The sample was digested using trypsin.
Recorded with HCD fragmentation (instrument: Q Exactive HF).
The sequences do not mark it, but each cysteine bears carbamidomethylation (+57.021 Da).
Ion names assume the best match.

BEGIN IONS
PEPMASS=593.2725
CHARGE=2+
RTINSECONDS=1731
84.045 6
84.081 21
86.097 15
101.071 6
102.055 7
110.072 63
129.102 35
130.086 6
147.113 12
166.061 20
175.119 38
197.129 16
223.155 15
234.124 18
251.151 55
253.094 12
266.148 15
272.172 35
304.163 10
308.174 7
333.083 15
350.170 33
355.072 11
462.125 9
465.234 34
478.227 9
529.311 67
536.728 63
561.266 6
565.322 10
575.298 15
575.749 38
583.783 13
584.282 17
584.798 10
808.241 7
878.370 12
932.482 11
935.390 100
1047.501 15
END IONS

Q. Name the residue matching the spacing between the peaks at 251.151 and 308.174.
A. The step is 57.023; glycine (G) has residue mass 57.021 and matches it.

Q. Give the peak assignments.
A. 84.045 imm(E-H2O), 86.097 imm(L/I), 101.071 imm(Q), 102.055 imm(E), 110.072 imm(H), 175.119 y1, 223.155 a2, 251.151 b2, 304.163 y2, 308.174 b3, 478.227 b5-H2O, 536.728 y9^2, 561.266 y4, 878.370 y7, 935.390 y8

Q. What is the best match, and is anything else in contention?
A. LHGGMEQEER
Estimated probability: 99%

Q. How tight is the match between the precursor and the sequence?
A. Theory gives m/z 593.2695; the error is then +5.1 ppm.

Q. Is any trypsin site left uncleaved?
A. No site was missed.